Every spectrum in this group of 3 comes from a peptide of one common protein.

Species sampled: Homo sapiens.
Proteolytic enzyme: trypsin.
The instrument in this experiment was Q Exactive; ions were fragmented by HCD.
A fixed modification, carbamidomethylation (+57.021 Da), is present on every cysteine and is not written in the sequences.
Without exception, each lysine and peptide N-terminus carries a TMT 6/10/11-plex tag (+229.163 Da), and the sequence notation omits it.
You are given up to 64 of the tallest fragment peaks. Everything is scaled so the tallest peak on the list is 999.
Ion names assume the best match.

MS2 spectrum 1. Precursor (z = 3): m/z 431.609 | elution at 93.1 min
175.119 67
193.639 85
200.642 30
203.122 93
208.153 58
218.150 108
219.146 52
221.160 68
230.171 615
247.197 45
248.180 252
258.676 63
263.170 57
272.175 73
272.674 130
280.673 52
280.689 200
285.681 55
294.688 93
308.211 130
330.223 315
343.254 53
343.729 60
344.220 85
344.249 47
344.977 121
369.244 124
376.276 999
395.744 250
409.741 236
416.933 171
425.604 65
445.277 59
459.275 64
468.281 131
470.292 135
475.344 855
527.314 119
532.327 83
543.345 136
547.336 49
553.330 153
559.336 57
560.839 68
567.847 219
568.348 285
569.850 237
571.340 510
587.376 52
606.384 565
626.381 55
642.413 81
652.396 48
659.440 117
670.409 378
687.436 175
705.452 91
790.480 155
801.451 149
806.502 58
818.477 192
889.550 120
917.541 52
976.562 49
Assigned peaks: 376.276 [y1+], 475.344 [y2+], 606.384 [y3+], 705.452 [y4+], 806.502 [y5+], 193.639 [b1++], 294.688 [b3++], 687.436 [b4+], 344.220 [b4++], 818.477 [b5+], 409.741 [b5++], 917.541 [b6+], 459.275 [b6++], 445.277 [y6-H2O++], 470.292 [b2-NH3+], 571.340 [b3-NH3+], 285.681 [b3-H2O++], 670.409 [b4-NH3+], 801.451 [b5-NH3+], 659.440 [a4+], 790.480 [a5+], 889.550 [a6+], 425.604 [prec-H2O+++], 230.171 [tag ion]
What it could be:
#1 RTTVMVK [99%]

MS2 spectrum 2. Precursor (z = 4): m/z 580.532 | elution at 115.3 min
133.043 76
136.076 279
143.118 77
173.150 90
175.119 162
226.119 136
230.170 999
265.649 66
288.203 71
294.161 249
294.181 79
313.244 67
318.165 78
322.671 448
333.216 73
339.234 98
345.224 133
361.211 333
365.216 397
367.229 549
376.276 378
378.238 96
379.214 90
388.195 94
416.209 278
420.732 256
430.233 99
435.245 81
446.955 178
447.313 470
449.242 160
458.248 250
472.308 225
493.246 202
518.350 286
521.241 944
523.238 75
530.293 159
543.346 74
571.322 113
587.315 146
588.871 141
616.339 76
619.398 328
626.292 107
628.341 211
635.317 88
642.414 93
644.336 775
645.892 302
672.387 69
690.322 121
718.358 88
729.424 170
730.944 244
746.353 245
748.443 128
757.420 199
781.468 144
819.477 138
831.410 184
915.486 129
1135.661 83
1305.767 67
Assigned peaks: 175.119 [y1+], 288.203 [y2+], 345.224 [y3+], 571.322 [y5+], 628.341 [y6+], 361.211 [b1+], 521.241 [b2+], 746.353 [b4+], 333.216 [a1+], 493.246 [a2+], 718.358 [a4+], 133.043 [immonium C(cam)], 136.076 [immonium Y], 230.170 [tag ion]
What it could be:
#1 MCPQLQQYEM[Oxidation]HGPEGLR [90%]
Likely also present: HYGGLTGLNKAETAAK (4+), giving 376.276 [y1+], 447.313 [y2+], 518.350 [y3+], 530.293 [b2+], 587.315 [b3+], 619.398 [y4+], 644.336 [b4+], 748.443 [y5+], 757.420 [b5+], 819.477 [y6+], 915.486 [b7+]

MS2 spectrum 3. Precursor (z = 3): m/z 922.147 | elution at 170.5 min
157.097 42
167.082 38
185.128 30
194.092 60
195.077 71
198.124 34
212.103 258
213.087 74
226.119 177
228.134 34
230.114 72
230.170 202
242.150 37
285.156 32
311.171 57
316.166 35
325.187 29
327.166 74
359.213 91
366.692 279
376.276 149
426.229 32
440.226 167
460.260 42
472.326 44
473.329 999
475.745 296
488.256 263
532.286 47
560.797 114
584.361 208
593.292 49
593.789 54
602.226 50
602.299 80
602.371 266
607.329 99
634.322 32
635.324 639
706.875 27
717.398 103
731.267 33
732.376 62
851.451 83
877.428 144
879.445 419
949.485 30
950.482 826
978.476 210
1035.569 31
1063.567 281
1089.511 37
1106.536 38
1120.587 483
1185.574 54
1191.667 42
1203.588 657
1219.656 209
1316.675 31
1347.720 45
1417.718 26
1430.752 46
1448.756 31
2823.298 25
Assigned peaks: 376.276 [y1+], 473.329 [y2+], 602.371 [y3+], 717.398 [y4+], 877.428 [y5+], 978.476 [y6+], 1106.536 [y7+], 1203.588 [y8+], 602.299 [y8++], 1316.675 [y9+], 1417.718 [y10+], 359.213 [b1+], 488.256 [b2+], 635.324 [b3+], 732.376 [b4+], 879.445 [b5+], 950.482 [b6+], 1063.567 [b7+], 1120.587 [b8+], 1219.656 [b9+], 1347.720 [b10+], 1448.756 [b11+], 584.361 [y3-H2O+], 1089.511 [y7-NH3+], 1185.574 [y8-H2O+], 593.292 [y8-H2O++], 593.789 [y8-NH3++], 1430.752 [b11-H2O+], 460.260 [a2+], 607.329 [a3+], 851.451 [a5+], 1035.569 [a7+], 1191.667 [a9+], 157.097 [internal GV], 185.128 [internal AL], 198.124 [internal PQ-CO], 212.103 [internal QT-H2O], 226.119 [internal PQ], 228.134 [internal VQ], 230.114 [internal QT], 242.150 [internal ALG], 285.156 [internal GVQ], 316.166 [internal PFA], 327.166 [internal PQT], 602.226 [internal PQTCD], 731.267 [internal PQTCDE], 230.170 [tag ion]
What it could be:
#1 EEFPFALGVQTLPQTCDEPK [99%]

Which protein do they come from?
Alpha-2-macroglobulin (A2M, P01023).

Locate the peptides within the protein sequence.
RTTVMVK (117-123), MCPQLQQYEMHGPEGLR (688-704), EEFPFALGVQTLPQTCDEPK (1337-1356).

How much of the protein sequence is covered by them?
Coverage: 44 of 1474 residues, 3%.